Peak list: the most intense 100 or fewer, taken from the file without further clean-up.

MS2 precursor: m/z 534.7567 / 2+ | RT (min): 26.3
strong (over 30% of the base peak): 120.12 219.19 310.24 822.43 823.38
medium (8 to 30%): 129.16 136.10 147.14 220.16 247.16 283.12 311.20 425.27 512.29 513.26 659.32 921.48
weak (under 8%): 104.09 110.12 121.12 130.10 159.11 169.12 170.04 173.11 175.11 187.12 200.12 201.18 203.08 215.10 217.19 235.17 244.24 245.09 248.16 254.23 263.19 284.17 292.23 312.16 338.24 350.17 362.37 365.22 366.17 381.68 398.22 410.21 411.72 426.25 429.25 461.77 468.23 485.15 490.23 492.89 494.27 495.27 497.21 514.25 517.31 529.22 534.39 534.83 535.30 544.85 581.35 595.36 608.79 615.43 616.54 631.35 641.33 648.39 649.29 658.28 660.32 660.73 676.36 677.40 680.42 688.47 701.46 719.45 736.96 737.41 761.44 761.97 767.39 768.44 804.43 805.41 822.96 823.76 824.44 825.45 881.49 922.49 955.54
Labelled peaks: y1-H2O 129.16, imm Y 136.10, y1 147.14, a2 219.19, b2 247.16, y2-H2O 292.23, y2 310.24, y6++ 411.72, y3 425.27, y3 isotope 426.25, y4-H2O 494.27, y4-NH3 495.27, y4 512.29, y5-H2O 641.33, y5 659.32, y5 isotope 660.32, y6-H2O 804.43, y6-NH3 805.41, y6 822.43, y7 921.48, b7 922.49
Best match: FVYFSDYK - high
Formula: C54H69N9O14; Error: +2.3 ppm; From protein: Endonuclease GajA/Old nuclease/RecF-like AAA domain-containing protein (Nmar_1398, A9A3N2); Protein positions: 229-236; Species: Nitrosopumilus maritimus

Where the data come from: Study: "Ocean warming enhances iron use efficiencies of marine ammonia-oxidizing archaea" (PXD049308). The sample material stems from Nitrosopumilus maritimus SCM1. Experimental condition: strain: SCM1; material: whole cells; medium: trace metal clean medium with 1 mM ammonia. Peptides were produced with trypsin as the protease. These spectra were measured on Orbitrap Fusion. MS2 resolution: low (0.5 m/z tolerance).